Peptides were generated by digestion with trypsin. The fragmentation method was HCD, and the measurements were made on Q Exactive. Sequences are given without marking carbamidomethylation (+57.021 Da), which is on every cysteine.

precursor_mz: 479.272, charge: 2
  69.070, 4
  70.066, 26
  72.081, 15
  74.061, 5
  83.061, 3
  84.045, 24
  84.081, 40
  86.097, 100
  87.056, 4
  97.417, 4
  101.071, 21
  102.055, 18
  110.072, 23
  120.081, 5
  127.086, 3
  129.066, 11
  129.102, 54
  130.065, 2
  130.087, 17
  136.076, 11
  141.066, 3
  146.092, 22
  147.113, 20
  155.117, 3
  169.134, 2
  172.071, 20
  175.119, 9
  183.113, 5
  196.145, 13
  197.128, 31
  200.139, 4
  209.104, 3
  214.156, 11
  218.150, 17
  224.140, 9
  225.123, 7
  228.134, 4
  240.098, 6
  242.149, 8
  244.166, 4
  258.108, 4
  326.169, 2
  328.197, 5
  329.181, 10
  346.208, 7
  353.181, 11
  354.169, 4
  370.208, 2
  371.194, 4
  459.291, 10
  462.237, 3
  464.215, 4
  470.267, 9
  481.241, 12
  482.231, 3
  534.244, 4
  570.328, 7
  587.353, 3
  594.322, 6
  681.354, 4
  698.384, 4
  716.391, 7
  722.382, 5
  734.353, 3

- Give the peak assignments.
  - y1+, 147.11
- y2+, 218.15
- y3+, 346.21
- y4+, 459.29
- y5+, 587.35
- y6+, 716.39
- b2+, 242.15
- b3+, 371.19
- y1-H2O+, 129.10
- y1-NH3+, 130.09
- y2-H2O+, 200.14
- y3-H2O+, 328.20
- y3-NH3+, 329.18
- y5-NH3+, 570.33
- y6-H2O+, 698.38
- b2-H2O+, 224.14
- b2-NH3+, 225.12
- b3-H2O+, 353.18
- b3-NH3+, 354.17
- b4-H2O+, 481.24
- b4-NH3+, 482.23
- b5-H2O+, 594.32
- b6-H2O+, 722.38
- a1+, 101.07
- a2+, 214.16
- precursor-H2O++, 470.27
- internal-EQ-H2O, 240.10
- internal-EQ, 258.11
- internal-QLQ, 370.21
- Imm-E-H2O, 84.05
- Imm-K-NH3, 84.08
- Imm-L/I, 86.10
- Imm-E, 102.06

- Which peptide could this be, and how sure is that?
  QLEQLQAK
Conf.: 0.99
Not ruled out: none close

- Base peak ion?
  The ion Imm-L/I accounts for m/z 86.097: the immonium ion of leucine or isoleucine.

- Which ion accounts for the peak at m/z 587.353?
  m/z 587.353 = y5+; the last 5 residues (QLQAK), charge 1+.